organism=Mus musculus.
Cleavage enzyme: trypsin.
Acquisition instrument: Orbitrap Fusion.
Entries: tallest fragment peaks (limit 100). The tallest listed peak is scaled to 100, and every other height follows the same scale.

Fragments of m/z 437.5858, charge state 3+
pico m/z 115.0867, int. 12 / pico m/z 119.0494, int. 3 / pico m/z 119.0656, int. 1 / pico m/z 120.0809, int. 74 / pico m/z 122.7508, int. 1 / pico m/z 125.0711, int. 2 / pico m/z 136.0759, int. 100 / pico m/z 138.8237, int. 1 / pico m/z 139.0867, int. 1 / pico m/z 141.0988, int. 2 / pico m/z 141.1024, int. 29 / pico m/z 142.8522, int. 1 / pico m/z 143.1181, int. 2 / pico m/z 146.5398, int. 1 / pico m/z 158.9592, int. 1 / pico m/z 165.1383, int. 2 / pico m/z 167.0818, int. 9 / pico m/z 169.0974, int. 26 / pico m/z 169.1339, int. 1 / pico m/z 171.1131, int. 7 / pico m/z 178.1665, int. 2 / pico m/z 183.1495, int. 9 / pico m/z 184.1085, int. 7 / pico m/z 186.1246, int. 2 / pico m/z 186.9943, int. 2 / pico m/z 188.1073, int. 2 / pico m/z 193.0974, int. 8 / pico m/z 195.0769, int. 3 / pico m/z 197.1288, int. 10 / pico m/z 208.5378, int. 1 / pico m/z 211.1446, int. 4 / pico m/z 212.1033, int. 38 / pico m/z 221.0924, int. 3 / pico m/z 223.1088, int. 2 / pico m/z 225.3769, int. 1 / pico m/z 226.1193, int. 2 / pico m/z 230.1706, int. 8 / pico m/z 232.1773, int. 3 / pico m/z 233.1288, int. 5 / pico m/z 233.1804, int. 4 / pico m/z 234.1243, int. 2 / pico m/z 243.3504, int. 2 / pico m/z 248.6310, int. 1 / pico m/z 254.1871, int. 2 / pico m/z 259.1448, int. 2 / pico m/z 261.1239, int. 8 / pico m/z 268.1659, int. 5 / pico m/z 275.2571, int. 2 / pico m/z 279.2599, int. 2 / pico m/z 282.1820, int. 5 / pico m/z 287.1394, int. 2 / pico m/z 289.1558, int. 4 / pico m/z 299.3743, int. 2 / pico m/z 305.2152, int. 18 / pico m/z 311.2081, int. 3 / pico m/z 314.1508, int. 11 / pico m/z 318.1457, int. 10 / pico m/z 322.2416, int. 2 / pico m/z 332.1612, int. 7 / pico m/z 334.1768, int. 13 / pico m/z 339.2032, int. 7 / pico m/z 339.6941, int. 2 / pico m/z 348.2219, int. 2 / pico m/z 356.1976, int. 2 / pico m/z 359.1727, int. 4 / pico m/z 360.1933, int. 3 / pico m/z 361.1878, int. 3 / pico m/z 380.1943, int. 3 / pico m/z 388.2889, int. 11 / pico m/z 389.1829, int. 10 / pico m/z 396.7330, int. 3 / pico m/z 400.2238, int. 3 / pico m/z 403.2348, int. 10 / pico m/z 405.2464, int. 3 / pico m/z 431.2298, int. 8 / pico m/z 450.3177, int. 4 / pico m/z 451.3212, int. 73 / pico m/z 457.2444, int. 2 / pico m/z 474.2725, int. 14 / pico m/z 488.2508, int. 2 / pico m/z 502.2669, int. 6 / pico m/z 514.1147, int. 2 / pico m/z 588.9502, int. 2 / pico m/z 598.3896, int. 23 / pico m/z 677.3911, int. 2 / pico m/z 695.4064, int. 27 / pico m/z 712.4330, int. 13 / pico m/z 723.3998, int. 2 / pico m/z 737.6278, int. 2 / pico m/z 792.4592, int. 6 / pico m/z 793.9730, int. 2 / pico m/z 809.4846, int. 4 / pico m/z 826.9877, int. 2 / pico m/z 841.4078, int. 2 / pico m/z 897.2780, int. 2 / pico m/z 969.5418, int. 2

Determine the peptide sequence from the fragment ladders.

In neutral form, the 3+ precursor at m/z 437.5858 has a mass of 1309.736 Da.

Reading from the C-terminal end, the y series starts at water plus a proton (19.018):
y1 451.3212: +432.3034 = K(+304.21)
y2 598.3896: +147.0684 = F
y3 712.4330: +114.0434 = N
y4 809.4846: +97.0516 = P
From: last y ion; to: whole peptide (MH+); difference: 501.26 = residues not identified by this step

We read the b series from the N-terminus, starting from a proton (1.007):
b2 171.1131: +170.1058 = a gap that fits A + V, or G + L/I (order open)
b3 334.1768: +163.0637 = Y
b4 431.2298: +97.0530 = P
b5 502.2669: +71.0371 = A

Combined: <gap 170.1058>YPAPNFK(+304.21). These steps give only the mass of each gap.

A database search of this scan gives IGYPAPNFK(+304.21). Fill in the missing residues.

Gap 170.1058 -> IG (170.106)
Total: 1309.736 Da calculated, 1309.736 Da from the precursor.

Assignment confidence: near certain, 99%
Ion assignments:
imm(F) 120.0809
imm(Y) 136.0759
internal PA-CO 141.1024
a_2 143.1181
internal PA 169.0974
b_2 171.1131
internal PN-CO 184.1085
internal GY-CO 193.0974
internal PN 212.1033
internal GY 221.0924
internal YP-CO 233.1288
internal YP 261.1239
whole tag 305.2152
internal GYP 318.1457
internal YPA 332.1612
b_3 334.1768
internal PNF 359.1727
internal PAPN 380.1943
internal GYPA 389.1829
y_4-NH3 2+ 396.7330
a_4 403.2348
y_4 2+ 405.2464
b_4 431.2298
y_1 451.3212
a_5 474.2725
b_5 502.2669
y_2 598.3896
y_3-NH3 695.4064
y_3 712.4330
y_4-NH3 792.4592
y_4 809.4846